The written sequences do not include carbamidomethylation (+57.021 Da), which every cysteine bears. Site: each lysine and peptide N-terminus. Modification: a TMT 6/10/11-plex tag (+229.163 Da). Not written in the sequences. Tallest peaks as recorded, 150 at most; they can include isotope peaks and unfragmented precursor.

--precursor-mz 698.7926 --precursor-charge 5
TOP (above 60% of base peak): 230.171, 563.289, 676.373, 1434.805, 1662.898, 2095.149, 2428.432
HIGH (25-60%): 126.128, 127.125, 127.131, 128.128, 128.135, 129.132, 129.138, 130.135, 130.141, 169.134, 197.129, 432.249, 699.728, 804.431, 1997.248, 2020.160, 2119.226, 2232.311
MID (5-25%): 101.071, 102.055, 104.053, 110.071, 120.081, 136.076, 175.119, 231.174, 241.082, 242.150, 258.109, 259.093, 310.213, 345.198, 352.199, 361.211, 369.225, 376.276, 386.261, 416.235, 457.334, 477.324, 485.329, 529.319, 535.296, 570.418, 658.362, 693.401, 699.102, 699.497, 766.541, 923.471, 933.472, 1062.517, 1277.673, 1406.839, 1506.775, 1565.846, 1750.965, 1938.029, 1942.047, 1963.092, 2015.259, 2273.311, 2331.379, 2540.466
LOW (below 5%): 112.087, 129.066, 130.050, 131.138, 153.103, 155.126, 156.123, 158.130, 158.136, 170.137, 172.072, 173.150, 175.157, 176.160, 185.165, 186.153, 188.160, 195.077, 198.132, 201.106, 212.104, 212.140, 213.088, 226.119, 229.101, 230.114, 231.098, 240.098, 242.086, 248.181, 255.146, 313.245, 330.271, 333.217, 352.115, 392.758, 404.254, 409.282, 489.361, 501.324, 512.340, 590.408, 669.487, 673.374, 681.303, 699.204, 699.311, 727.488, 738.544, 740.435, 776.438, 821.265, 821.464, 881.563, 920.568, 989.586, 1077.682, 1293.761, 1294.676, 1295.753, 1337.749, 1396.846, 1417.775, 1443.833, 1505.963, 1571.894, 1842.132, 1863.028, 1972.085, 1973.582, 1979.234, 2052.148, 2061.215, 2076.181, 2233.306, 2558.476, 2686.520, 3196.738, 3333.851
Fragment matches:
175.119,y1
369.225,y3
923.471,y8
1337.749,y10
1434.805,y11
1565.846,y12
1662.898,y13
2020.160,y14
2119.226,y15
2232.311,y16
2331.379,y17
2428.432,y18
2686.520,y20
361.211,b1
432.249,b2
563.289,b3
676.373,b4
804.431,b5
933.472,b6
1062.517,b7
255.146,y2-NH3
352.199,y3-NH3
1417.775,y11-NH3
2540.466,y19-NH3
658.362,b4-H2O
333.217,a1
404.254,a2
535.296,a3
776.438,a5
169.134,internal-PV-CO
197.129,internal-PV
201.106,internal-PM-CO
212.104,internal-PN
229.101,internal-PM
230.114,internal-TQ
231.098,internal-EE-CO
240.098,internal-QE-H2O
241.082,internal-EE-H2O
242.150,internal-LQ
258.109,internal-QE
259.093,internal-EE
310.213,internal-PVI
409.282,internal-PVIV
457.334,internal-VK
512.340,internal-PGK
570.418,internal-IVK
669.487,internal-VIVK
740.435,internal-PMPGK
766.541,internal-PVIVK
101.071,Imm-Q
102.055,Imm-E
104.053,Imm-M
112.087,Imm-R-NH3
230.171,cleaved tag
126.128,tag reporter
127.125,tag reporter
127.131,tag reporter
128.128,tag reporter
128.135,tag reporter
129.132,tag reporter
129.138,tag reporter
130.135,tag reporter
130.141,tag reporter
131.138,tag reporter
170.137,internal-PV-CO iso1
198.132,internal-PV iso1
231.174,cleaved tag iso1
242.086,internal-EE-H2O iso1
2233.306,y16 iso1
Candidate: MAMLQEEPVIVKPMPGKPNTQNPPR
Conf.: near certain
Modifications: only the fixed ones
Molecular formula: C146[13C]12H264N37[15N]3O41S3
Monoisotopic mass: 3488.9278 Da
Bonds covered: 18 of 24
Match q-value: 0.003
Protein: Transport and Golgi organization protein 1 homolog (MIA3, Q5JRA6)
Location: 1633-1657
Protein's organism: Homo sapiens

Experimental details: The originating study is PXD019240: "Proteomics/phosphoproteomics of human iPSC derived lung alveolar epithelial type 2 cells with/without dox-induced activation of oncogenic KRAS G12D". The sample comes from Homo sapiens. Recorded for this sample: strain: iPSC line with NKX2-1 GFP and SFTPC tdTomato reporters; material: iPSC-derived alveolar epithelial type 2 cells; genotype: doxycycline-inducible KRAS G12D in AAVS1; extract: whole proteome; tmt mix: doxycycline vs vehicle. Proteins were cut into peptides with trypsin. The peptides were measured on Q Exactive HF-X. Note that fragments of known charge are reported as if singly charged.